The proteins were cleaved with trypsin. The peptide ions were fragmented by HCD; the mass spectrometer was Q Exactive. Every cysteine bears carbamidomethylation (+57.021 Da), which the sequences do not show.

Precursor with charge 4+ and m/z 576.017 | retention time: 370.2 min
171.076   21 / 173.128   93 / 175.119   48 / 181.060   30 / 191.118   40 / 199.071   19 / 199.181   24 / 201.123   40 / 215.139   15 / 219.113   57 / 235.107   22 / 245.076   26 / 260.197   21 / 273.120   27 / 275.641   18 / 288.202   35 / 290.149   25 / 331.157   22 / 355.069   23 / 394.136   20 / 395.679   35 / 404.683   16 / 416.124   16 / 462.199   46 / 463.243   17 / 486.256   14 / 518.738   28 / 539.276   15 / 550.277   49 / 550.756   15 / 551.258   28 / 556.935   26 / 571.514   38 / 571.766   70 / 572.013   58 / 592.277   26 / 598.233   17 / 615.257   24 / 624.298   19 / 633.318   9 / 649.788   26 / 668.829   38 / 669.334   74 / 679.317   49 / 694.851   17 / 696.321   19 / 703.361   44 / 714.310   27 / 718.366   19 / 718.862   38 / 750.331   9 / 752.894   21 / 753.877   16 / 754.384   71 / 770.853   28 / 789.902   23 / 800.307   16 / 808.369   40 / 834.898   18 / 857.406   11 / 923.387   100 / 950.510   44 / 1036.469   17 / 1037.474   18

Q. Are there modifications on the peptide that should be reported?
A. No.

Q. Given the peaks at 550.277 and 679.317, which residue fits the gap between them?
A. Observed difference: 129.040. Matching residue: glutamate (E). Residue mass: 129.043.

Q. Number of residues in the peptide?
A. 19 amino acid residues.

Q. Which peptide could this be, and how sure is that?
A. QSGCSIKIEDFIDEESCKR
Probability correct: 0.99

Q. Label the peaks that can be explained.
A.
  173.128 int SI-CO
  175.119 y1
  199.071 b2-NH3
  201.123 int SI
  245.076 int ED
  273.120 b3
  275.641 y4++
  331.157 y5-H2O++
  395.679 y6-H2O++
  404.683 y6++
  416.124 b4-NH3
  462.199 y7++
  463.243 y3
  486.256 int KIED
  518.738 y8++
  550.277 y4
  550.756 b10-H2O++
  556.935 y13+++
  571.514 p-H2O++++
  571.766 p-NH3++++
  572.013 p-NH3++++ M+1
  592.277 y9++
  615.257 b6-H2O
  624.298 b11-H2O++
  649.788 y10++
  679.317 y5
  714.310 y11++
  770.853 y12++
  808.369 y6
  834.898 y13++
  923.387 y7
  1036.469 y8
  1037.474 y8 M+1

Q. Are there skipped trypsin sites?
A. The enzyme failed to cut after K7 and K18, giving a count of 2.

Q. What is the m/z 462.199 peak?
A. m/z 462.199 is due to y7++, that is, the last 7 residues (DEESCKR), charge 2+.

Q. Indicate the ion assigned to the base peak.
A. The ion at m/z 923.387 is y7, corresponding to the last 7 residues (DEESCKR), charge 1+.